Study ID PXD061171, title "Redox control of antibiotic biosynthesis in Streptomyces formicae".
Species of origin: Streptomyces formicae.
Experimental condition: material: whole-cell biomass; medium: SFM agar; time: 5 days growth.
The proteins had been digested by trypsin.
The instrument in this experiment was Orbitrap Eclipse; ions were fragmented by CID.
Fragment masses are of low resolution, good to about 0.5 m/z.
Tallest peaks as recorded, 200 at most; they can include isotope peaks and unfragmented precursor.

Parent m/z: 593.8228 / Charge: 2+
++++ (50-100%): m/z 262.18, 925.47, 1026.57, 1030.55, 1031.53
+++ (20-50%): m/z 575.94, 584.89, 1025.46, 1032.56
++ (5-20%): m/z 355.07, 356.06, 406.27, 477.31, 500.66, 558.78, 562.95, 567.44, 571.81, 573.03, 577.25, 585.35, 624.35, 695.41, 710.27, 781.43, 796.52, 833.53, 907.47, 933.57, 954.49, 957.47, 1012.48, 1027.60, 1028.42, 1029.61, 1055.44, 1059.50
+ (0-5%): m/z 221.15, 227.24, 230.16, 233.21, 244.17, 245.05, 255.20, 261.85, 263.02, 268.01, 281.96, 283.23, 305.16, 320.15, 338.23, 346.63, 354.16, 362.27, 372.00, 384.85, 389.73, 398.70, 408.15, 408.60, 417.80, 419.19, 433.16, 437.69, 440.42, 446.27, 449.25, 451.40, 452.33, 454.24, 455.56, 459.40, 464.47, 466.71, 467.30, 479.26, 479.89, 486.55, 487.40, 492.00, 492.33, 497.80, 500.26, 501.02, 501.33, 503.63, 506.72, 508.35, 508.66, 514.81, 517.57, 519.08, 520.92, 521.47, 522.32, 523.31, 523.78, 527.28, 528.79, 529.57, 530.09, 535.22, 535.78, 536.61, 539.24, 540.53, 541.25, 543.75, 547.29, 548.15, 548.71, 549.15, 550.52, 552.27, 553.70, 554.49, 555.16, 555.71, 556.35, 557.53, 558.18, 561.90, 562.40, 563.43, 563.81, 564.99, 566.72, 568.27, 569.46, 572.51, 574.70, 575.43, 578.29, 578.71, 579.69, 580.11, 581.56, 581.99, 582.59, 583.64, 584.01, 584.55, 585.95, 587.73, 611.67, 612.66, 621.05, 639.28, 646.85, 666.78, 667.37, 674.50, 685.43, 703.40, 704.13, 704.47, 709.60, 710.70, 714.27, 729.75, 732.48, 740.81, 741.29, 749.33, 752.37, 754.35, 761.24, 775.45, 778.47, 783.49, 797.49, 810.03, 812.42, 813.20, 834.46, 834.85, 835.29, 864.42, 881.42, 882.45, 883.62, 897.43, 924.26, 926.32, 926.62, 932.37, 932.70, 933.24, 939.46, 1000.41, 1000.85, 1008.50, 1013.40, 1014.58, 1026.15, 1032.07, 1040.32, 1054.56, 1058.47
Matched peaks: 262.18 [y2] | 710.27 [y6] | 781.43 [y7] | 406.27 [b1] | 477.31 [b2] | 624.35 [b3] | 695.41 [b4] | 796.52 [b5] | 925.47 [b6] | 1012.48 [b7] | 907.47 [b6-H2O] | 584.89 [p-H2O++] | 797.49 [b5 isotope] | 926.32 [b6 isotope] | 1013.40 [b7 isotope]
Suggested sequence: [TMTpro]-TAFATESR (firm)
Molecular formula: C45[13C]7H84N12[15N]2O17
Mass error: -0.3 ppm
Explained intensity: 29%
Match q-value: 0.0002
Protein match: SyrP-like protein (KY5_0490c, A0A291Q1X4)
Observed mass: 1185.631 Da
Stretches of unproven order: none